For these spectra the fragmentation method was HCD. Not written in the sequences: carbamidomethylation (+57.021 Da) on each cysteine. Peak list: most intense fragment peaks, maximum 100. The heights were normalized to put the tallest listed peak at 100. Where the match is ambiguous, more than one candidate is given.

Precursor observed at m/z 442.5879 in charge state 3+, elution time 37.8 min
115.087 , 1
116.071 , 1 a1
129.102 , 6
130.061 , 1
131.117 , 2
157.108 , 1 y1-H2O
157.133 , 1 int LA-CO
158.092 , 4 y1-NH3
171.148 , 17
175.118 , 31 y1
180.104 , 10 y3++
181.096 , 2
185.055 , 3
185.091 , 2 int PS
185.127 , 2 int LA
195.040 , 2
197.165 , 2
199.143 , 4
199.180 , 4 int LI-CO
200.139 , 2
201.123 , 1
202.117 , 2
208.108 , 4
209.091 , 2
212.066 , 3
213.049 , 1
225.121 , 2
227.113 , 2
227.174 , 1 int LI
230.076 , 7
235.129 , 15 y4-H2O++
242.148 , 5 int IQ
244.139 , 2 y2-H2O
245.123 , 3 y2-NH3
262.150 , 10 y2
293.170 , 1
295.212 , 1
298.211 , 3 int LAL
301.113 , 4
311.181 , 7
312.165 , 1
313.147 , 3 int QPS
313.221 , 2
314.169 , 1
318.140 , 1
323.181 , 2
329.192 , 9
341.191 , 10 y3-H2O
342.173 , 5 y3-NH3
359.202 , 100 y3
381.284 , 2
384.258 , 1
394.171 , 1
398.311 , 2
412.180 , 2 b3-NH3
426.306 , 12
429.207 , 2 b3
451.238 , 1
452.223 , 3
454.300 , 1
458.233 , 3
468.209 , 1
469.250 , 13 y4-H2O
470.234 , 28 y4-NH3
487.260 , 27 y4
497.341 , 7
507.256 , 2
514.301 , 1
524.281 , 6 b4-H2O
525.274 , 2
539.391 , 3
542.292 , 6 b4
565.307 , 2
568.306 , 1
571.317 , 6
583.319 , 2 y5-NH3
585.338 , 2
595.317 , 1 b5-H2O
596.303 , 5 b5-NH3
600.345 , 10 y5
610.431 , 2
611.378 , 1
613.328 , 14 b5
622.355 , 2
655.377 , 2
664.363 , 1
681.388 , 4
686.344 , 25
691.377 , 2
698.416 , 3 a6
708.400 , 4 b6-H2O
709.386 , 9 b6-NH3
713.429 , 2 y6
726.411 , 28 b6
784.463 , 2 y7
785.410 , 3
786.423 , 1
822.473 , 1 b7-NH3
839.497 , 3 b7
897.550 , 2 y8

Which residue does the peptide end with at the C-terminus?
The residue is arginine (R).

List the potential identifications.
(+42.01)-TERLALIQPSR [0.99]